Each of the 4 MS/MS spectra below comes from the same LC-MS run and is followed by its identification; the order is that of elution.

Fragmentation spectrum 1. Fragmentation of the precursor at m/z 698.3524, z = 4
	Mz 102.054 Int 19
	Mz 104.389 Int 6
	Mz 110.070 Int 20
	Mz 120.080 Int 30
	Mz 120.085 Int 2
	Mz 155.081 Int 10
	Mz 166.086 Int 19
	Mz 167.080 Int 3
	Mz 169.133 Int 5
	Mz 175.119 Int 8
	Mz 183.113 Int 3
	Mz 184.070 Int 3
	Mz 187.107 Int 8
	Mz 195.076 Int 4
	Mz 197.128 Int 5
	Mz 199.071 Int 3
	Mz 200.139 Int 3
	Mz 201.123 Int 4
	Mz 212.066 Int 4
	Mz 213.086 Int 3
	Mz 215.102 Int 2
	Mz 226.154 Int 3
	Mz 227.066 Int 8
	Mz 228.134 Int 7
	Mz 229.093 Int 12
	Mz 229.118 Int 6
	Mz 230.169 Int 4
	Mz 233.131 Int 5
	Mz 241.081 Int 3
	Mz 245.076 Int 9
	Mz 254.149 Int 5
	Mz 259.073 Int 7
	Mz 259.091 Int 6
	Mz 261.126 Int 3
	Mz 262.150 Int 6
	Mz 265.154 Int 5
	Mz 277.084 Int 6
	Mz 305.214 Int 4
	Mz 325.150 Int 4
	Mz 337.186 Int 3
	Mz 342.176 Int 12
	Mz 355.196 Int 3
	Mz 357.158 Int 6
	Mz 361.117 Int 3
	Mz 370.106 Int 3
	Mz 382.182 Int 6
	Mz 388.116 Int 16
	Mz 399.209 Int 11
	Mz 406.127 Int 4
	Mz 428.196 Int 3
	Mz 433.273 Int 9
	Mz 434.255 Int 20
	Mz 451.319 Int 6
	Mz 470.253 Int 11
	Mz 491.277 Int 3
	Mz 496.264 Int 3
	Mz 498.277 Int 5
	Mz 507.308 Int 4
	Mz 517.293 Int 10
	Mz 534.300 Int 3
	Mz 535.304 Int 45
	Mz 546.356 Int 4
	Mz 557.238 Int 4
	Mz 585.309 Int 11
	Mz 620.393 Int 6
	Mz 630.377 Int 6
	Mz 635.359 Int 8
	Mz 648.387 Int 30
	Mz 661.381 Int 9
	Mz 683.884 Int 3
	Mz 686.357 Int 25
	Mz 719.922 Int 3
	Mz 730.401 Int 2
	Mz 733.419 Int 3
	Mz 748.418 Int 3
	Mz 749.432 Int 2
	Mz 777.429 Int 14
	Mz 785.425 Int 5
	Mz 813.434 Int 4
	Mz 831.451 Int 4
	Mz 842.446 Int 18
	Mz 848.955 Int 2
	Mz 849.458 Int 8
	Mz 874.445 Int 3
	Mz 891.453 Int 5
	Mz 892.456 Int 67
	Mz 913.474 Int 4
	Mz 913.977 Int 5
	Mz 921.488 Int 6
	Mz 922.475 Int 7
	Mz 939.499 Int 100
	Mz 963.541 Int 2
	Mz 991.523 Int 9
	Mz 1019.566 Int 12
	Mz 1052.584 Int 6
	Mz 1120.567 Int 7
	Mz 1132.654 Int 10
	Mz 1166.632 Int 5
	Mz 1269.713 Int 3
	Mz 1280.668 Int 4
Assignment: (tmtpro)-ETIEDVEEM(ox)LNNLPGVTSVHSR selected as M+1
Confidence: 95%
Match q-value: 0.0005
Residues whose order the peaks leave open: E8-L10
Marked peaks: E immonium 102.054 | H immonium 110.070 | int PG 155.081 | y1 175.119 | int VT-H2O 183.113 | int SV 187.107 | int LN-CO 200.139 | int VT 201.123 | int DV 215.102 | int ED-H2O 227.066 | int LN 228.134 | int NN 229.093 | int VE 229.118 | int M(ox)L-CO 233.131 | int EE-H2O 241.081 | int ED 245.076 | int PGV 254.149 | int EM(ox)-H2O 259.073 | int EE 259.091 | int M(ox)L 261.126 | y2 262.150 | int EM(ox) 277.084 | tag ion 305.214 | int LNN 342.176 | int PGVT 355.196 | y3-NH3 382.182 | int EEM(ox)-H2O 388.116 | y3 399.209 | int EEM(ox) 406.127 | b1 434.255 | y9++ 470.253 | y4 498.277 | a2 507.308 | b2-H2O 517.293 | b2 535.304 | y5 585.309 | a3 620.393 | b3-H2O 630.377 | b3 648.387 | y6 686.357 | a4 749.432 | b4 777.429 | y7 785.425 | y8 842.446 | b5-H2O 874.445 | b5 892.456 | y9-H2O 921.488 | y9-NH3 922.475 | y9 939.499 | b6 991.523 | y10 1052.584 | b7 1120.567 | y11 1166.632 | y12 1280.668

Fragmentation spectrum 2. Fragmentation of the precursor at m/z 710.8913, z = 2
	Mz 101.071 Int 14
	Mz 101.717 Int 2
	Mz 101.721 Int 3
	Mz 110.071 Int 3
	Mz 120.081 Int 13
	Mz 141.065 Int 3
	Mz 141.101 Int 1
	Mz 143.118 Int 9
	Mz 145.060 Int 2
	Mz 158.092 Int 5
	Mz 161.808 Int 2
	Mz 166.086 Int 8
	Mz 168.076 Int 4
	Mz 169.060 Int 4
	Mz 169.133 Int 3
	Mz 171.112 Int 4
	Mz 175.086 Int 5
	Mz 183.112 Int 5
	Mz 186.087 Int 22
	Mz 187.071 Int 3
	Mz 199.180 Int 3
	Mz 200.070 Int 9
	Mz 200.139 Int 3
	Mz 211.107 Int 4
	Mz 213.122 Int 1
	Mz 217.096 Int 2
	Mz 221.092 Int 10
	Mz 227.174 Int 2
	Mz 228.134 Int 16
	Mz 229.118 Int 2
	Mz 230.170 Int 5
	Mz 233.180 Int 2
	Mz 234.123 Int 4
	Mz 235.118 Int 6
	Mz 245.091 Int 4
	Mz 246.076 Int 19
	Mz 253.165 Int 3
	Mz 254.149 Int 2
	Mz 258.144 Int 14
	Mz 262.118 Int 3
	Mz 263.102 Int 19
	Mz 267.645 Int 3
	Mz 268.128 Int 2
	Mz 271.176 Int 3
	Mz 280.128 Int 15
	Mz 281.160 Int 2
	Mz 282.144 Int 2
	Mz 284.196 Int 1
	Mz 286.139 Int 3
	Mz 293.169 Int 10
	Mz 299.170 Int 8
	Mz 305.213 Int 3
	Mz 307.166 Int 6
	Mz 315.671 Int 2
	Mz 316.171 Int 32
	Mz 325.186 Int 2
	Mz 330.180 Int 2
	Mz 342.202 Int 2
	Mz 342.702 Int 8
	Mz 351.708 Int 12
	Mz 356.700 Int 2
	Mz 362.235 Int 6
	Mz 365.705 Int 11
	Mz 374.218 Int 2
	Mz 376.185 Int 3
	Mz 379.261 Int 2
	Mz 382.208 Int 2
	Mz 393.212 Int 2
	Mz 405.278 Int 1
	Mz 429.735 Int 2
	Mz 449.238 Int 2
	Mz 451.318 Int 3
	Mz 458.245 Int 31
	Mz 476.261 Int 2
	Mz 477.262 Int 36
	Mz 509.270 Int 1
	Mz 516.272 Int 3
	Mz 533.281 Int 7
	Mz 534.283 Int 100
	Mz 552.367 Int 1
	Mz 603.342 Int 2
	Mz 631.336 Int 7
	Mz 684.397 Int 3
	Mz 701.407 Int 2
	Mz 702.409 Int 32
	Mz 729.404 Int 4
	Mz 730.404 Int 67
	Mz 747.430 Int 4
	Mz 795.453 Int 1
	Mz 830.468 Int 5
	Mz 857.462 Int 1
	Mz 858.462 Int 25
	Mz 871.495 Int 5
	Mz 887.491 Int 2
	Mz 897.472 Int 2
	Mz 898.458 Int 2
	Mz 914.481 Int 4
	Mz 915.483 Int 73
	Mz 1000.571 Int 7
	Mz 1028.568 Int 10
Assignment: (tmtpro)-GDGPVQGIINF
Confidence: 99%
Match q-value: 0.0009
Residues whose order the peaks leave open: none
Marked peaks: Q immonium 101.071 | F immonium 120.081 | int GI-CO 143.118 | int QG-CO 158.092 | y1 166.086 | int GI 171.112 | int QG 186.087 | int II-CO 199.180 | int VQ-CO 200.139 | int II 227.174 | int VQ 228.134 | int GPV 254.149 | y2-H2O 262.118 | y2-NH3 263.102 | y2 280.128 | int GII 284.196 | int QGI 299.170 | tag ion 305.213 | int PVQ 325.186 | b1 362.235 | y3-NH3 376.185 | int GPVQ 382.208 | y3 393.212 | b2 477.262 | b3-H2O 516.272 | b3 534.283 | a4 603.342 | b4 631.336 | a5 702.409 | b5 730.404 | a6 830.468 | b6 858.462 | y8 887.491 | b7-H2O 897.472 | b7-NH3 898.458 | b7 915.483 | a8 1000.571 | b8 1028.568

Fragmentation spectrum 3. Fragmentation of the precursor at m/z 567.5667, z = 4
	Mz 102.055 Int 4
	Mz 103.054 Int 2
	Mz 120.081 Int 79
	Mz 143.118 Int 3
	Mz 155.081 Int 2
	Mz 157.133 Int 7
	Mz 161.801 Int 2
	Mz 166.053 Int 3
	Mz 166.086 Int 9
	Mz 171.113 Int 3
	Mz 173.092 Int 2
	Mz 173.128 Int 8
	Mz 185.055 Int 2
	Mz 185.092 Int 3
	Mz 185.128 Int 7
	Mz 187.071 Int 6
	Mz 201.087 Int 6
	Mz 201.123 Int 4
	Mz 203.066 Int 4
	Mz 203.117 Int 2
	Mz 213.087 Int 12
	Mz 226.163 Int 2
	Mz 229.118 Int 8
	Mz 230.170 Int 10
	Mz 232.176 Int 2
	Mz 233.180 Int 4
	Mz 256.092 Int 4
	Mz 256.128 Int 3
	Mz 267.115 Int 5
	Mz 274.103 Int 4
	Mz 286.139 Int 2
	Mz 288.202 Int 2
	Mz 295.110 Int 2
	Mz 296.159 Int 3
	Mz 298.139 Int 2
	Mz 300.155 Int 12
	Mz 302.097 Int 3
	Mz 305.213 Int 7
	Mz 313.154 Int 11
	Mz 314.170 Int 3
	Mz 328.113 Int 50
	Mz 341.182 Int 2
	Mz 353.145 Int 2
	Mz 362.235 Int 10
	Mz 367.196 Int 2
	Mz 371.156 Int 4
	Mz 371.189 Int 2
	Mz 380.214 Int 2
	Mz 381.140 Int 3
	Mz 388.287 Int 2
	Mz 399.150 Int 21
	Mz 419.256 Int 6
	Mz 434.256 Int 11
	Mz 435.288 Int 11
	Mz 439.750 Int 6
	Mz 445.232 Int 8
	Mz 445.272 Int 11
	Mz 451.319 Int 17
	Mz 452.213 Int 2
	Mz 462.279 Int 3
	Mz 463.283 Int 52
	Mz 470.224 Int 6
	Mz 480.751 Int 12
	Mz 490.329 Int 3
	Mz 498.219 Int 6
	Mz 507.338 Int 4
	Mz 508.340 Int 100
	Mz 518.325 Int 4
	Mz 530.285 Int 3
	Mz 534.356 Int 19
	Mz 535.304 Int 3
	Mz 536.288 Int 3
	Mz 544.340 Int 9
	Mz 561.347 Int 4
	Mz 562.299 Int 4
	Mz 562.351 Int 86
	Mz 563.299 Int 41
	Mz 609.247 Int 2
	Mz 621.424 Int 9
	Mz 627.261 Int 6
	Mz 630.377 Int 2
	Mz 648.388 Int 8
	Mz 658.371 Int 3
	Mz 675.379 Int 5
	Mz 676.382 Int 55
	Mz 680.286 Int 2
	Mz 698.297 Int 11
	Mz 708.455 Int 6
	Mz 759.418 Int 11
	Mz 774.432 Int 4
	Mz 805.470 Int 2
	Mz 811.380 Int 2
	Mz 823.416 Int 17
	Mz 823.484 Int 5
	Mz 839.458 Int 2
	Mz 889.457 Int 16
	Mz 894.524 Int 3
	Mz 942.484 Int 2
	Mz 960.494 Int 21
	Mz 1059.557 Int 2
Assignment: (tmtpro)-GTVPDDAVEALADSLGK(tmtpro) selected as M+1
Confidence: 99%
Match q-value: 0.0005
Residues whose order the peaks leave open: P4-D5, E9-L11
Marked peaks: E immonium 102.055 | y1++ 226.163 | int ADS-H2O 256.092 | int ADS 274.103 | int DAV 286.139 | int EAL-H2O 296.159 | int AVE 300.155 | int DDA 302.097 | tag ion 305.213 | int EAL 314.170 | int PDD 328.113 | b1 362.235 | int AVEA 371.189 | int PDDA 399.150 | a2 435.288 | b2-H2O 445.272 | y1 451.319 | b2 463.283 | y2-H2O 490.329 | int PDDAV 498.219 | y2 508.340 | a3 534.356 | b3-H2O 544.340 | b3 562.351 | y3 621.424 | int PDDAVE 627.261 | y4 708.455 | b5 774.432 | y5-H2O 805.470 | y5 823.484 | b6 889.457 | y6 894.524 | b7-H2O 942.484 | b7 960.494 | b8 1059.557

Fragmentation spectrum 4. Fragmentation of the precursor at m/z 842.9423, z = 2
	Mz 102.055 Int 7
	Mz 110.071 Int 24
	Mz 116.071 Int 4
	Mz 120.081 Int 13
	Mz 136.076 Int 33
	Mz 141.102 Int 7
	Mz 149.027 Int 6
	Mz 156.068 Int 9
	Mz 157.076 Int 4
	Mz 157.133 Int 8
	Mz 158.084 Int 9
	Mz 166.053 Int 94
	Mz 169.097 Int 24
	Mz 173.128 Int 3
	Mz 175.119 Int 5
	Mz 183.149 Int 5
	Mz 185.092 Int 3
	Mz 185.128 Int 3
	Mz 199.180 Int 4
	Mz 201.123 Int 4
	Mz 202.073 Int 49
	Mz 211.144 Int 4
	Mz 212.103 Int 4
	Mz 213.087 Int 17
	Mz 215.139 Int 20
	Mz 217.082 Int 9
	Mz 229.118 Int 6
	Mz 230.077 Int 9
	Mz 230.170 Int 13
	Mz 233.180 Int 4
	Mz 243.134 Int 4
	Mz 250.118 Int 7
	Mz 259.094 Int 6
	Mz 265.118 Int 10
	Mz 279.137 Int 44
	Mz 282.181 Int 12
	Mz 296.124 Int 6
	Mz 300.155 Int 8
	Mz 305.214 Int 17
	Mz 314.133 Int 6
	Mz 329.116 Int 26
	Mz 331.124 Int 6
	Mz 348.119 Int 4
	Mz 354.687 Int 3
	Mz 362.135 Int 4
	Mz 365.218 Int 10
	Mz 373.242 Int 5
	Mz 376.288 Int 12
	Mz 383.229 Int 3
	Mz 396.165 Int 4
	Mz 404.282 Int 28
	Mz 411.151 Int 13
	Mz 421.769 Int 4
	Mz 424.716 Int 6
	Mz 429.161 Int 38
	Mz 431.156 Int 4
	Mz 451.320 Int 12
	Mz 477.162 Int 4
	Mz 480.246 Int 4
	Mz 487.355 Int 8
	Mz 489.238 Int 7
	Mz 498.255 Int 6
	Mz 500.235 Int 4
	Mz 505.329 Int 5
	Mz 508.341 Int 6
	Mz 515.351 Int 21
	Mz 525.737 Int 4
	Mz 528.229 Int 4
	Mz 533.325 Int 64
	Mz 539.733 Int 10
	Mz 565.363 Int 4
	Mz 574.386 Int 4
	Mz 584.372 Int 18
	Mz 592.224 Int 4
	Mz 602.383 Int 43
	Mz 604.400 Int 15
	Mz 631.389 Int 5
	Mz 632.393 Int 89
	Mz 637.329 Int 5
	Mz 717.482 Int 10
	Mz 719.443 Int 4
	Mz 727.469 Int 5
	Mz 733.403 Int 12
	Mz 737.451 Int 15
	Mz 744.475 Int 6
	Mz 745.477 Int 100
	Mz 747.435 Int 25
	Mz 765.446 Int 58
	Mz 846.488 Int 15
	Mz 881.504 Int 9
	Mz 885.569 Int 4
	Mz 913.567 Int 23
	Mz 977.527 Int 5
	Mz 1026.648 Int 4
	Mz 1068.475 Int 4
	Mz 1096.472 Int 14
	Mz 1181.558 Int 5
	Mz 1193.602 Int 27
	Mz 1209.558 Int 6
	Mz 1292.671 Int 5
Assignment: (tmtpro)-VEVLPALTDNYM(ox)
Confidence: 99%
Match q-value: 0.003
Residues whose order the peaks leave open: P5-A6, T8-N10
Marked peaks: E immonium 102.055 | Y immonium 136.076 | y1 166.053 | y2-CH4SO 265.118 | int LPA 282.181 | tag ion 305.214 | y2 329.116 | int TDN 331.124 | a1 376.288 | int PALT 383.229 | b1 404.282 | int PALTD 498.255 | a2 505.329 | b2 533.325 | a3 604.400 | b3 632.393 | a4 717.482 | b4-H2O 727.469 | b4 745.477 | a6 885.569 | b6 913.567 | b7 1026.648

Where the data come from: Organism(s): Homo sapiens. Conditions of this sample: strain: PC3; fraction: 8. The digest was prepared with trypsin. Acquired on Q Exactive with HCD.